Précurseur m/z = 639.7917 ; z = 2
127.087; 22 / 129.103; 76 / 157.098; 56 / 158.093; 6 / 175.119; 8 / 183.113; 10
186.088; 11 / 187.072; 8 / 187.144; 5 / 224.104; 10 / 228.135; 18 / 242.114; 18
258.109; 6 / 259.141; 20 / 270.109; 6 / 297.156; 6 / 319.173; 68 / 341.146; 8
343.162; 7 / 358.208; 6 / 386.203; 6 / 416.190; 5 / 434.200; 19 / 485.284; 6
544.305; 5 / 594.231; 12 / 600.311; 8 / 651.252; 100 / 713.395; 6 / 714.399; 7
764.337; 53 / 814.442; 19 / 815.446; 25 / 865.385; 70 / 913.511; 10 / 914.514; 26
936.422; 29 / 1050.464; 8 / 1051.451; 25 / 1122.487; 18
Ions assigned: 129.10 = a2; 157.10 = b2; 158.09 = y1-NH3; 175.12 = y1; 187.07 = int. AN[+0.9840]; 228.14 = b3; 258.11 = int. AN[+0.9840]A; 319.17 = y3; 343.16 = b4; 416.19 = y4-H2O; 434.20 = y4; 594.23 = y5; 651.25 = y6; 764.34 = y7; 865.39 = y8; 936.42 = y9; 1051.45 = y10; 1122.49 = y11
Candidate: GVAN[+0.9840]ATLGC[+57.0215]N[+0.9840]GSR (almost certain, 99%)
Monoisotopic mass: 1277.5670 Da
Matched intensity: 70%
Residues whose order the peaks leave open: G1-V2, G11-S12

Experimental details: The analysed material came from Methanococcus maripaludis. Recorded for this sample: strain: JJ (DSM 2067); genome: CP026606; material: cells; medium: McSe medium. The protease here was trypsin. Acquisition: HCD on Q Exactive.